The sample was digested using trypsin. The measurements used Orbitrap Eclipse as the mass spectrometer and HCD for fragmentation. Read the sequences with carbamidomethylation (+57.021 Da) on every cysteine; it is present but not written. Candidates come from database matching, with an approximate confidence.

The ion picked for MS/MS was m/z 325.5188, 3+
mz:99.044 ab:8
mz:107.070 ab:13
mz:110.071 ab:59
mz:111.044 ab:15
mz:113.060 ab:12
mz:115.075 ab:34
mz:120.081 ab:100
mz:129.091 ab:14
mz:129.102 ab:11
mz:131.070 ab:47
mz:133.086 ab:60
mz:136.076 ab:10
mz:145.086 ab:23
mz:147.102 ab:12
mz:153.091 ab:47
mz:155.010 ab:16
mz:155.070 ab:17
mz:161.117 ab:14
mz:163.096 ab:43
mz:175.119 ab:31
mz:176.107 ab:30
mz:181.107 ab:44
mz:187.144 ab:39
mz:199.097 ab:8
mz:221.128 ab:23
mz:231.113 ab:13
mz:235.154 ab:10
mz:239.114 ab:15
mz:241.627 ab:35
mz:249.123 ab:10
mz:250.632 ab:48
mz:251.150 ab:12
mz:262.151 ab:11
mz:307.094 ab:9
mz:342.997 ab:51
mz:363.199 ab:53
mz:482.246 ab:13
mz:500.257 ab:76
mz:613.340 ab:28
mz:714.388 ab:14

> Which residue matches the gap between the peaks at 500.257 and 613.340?
A residue mass of 113.084, that of leucine or isoleucine (L/I), matches the observed gap of 113.083.

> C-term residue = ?
R, arginine.

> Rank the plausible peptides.
IFTIHTSR
Match probability: 99%

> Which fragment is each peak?
175.119: y1, 262.151: y2, 363.199: y3, 500.257: y4, 250.632: y4^2, 613.340: y5, 714.388: y6, 482.246: y4-H2O, 241.627: y4-H2O^2, 221.128: internal FT-CO, 231.113: internal FT-H2O, 239.114: internal HT, 249.123: internal FT, 251.150: internal IH, 110.071: imm. H, 120.081: imm. F